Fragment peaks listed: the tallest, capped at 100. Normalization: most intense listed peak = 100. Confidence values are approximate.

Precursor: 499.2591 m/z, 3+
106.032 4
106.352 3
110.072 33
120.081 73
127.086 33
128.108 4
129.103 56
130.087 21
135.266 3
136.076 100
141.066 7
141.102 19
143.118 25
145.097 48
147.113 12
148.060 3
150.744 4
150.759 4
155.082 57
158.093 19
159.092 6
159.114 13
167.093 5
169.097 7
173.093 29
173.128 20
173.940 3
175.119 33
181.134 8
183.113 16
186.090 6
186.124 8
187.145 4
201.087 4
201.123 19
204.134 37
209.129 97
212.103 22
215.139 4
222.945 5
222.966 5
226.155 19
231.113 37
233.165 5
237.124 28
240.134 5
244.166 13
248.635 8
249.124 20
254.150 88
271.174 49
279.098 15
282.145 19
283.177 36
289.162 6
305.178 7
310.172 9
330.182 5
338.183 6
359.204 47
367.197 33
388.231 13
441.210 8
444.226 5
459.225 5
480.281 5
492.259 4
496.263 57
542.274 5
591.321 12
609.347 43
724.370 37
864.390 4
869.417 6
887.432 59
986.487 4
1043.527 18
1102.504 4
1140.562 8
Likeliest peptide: (cam)-QIGPGVYDIHSPR
Confidence in the match: 80%
Alternative assignments: n/a
Precursor neutral mass: 1494.755 Da
Identified fragments: 110.07 -> immonium H, 136.08 -> immonium Y, 158.09 -> a1, 175.12 -> y1, 186.09 -> b1, 212.10 -> int. GPG, 248.64 -> y4^2+, 254.15 -> int. PGV, 271.17 -> a2, 282.15 -> b2-NH3, 305.18 -> y5^2+, 338.18 -> b3-H2O, 359.20 -> y3, 444.23 -> y7^2+, 492.26 -> b5-H2O, 496.26 -> y4, 591.32 -> b6-H2O, 609.35 -> b6, 724.37 -> y6, 869.42 -> b8-H2O, 887.43 -> b8, 986.49 -> y8, 1043.53 -> y9, 1140.56 -> y10

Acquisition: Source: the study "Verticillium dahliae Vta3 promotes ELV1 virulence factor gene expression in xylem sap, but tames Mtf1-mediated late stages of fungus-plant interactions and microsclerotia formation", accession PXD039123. Species of origin: Verticillium dahliae JR2. Proteolytic enzyme: trypsin. Instrument used: Q Exactive HF. Charge deconvolution was applied to those fragments whose charge was readable.